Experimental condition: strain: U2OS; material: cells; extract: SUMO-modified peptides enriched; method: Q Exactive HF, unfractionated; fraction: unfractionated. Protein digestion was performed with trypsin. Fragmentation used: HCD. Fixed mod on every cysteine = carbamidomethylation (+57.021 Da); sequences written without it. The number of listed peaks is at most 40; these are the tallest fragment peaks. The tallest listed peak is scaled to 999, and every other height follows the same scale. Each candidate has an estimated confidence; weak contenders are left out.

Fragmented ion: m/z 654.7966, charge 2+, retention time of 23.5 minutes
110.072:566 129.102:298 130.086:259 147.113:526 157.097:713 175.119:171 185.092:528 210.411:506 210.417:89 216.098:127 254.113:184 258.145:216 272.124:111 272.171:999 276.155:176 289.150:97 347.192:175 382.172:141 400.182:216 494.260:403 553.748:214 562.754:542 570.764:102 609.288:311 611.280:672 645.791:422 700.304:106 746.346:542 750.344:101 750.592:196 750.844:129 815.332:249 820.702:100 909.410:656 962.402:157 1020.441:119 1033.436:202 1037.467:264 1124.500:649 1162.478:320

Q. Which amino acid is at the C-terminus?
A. Lysine (K).

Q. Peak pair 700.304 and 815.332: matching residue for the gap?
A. The gap amounts to 115.028; the matching residue is aspartate (D) at residue mass 115.027.

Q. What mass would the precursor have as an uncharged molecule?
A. It comes to 1307.579 Da, via (m/z − 1.00728) × 2.

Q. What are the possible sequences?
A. SPSQYHDFAEK (99%)

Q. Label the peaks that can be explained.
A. y1 (147.113); y2 (276.155); y3 (347.192); y4 (494.260); y5 (609.288); y6 (746.346); y7 (909.410); y8 (1037.467); y9 (1124.500); y9++ (562.754); y10++ (611.280); b2 (185.092); b3 (272.124); b4 (400.182); b6 (700.304); b7 (815.332); b8 (962.402); b9 (1033.436); b10 (1162.478); y1-H2O (129.102); y1-NH3 (130.086); y2-H2O (258.145); y8-NH3 (1020.441); y9-H2O++ (553.748); b3-H2O (254.113); b4-H2O (382.172); a2 (157.097); precursor-H2O++ (645.791); int(SQ) (216.098); imm H (110.072)

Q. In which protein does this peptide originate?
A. Transcription factor 20 (TCF20, Q9UGU0), residues 1005 to 1015.